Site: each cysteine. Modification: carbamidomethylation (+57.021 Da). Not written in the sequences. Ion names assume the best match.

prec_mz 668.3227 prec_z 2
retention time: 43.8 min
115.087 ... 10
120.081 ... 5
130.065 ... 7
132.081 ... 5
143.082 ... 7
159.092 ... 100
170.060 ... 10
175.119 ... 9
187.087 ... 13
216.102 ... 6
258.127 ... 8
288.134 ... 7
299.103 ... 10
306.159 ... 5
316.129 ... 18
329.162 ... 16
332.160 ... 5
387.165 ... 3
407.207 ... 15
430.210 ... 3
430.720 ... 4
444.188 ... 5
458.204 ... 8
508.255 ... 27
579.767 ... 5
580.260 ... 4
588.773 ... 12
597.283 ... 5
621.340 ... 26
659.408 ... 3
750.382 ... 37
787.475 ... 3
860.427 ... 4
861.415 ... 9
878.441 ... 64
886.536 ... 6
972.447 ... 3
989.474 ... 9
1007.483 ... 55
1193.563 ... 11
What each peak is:
175.119  y1 +R
306.159  y2 +M
407.207  y3 +T
508.255  y4 +T
621.340  y5 +L
750.382  y6 +E
878.441  y7 +Q
1007.483  y8 +E
1193.563  y9 +W
597.283  y9(2+)
143.082  b2 +AA
329.162  b3 +W
458.204  b4 +E
860.427  y7-18
861.415  y7-17
430.720  y7-18(2+)
989.474  y8-18
588.773  y9-17(2+)
115.087  a2
430.210  a4
258.127  internal-AW
288.134  internal-WE-28
316.129  internal-WE
387.165  internal-AWE
444.188  internal-WEQ
159.092  Imm-W
Top candidate: AAWEQELTTMR (0.99)
Modified residues: none | Calculated mass: 1334.6289 Da | Matched intensity: 85% | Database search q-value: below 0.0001 | Measured neutral mass: 1334.631 Da

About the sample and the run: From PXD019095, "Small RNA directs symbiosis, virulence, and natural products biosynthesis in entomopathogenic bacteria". Sample species: Photorhabdus laumondii. Cell pellets lysed in deoxycholate buffer, reduced with TCEP, alkylated with chloroacetamide, trypsin digested, desalted on C18 spin columns; nanoLC C18 30 min gradient on Q Exactive Plus, label-free quantification. Digest: trypsin.